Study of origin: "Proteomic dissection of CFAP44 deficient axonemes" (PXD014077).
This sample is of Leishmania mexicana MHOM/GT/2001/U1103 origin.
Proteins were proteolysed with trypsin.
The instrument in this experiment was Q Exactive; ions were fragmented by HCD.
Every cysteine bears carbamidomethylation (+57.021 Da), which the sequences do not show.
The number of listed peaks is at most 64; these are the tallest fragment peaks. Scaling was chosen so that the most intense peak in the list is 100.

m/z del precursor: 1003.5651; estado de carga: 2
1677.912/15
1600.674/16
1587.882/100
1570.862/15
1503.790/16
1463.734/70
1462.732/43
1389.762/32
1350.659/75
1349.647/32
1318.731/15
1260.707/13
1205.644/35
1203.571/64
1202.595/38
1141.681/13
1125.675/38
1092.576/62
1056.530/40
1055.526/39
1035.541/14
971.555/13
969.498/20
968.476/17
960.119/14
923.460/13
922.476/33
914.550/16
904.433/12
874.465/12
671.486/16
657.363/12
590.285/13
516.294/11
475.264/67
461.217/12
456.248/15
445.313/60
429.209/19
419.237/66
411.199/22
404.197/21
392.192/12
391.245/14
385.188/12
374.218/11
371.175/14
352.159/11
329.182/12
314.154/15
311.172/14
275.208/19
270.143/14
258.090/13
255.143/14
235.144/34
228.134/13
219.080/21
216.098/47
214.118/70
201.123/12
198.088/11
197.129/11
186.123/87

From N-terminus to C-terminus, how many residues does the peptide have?
19 residues in total.

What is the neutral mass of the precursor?
Using (m/z − 1.00728) × 2, the mass is 2005.116 Da.

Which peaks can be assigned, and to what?
922.48: y9
1035.54: y10 +L
1092.58: y11 +G
1205.64: y12 +I
1318.73: y13 +L
1389.76: y14 +A
1587.88: y16 +PT
419.24: b3 +YVR
516.29: b4 +P
914.55: b8
971.56: b9 +G
1141.68: b11 +LG
392.19: y3-NH3
1570.86: y16-NH3
235.14: a2
391.25: a3
228.13: internal GLG
270.14: internal PTA

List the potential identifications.
YVRPTALIGLGATANVFSR
Reliability: 0.99
Also possible: nothing close

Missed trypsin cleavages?
No.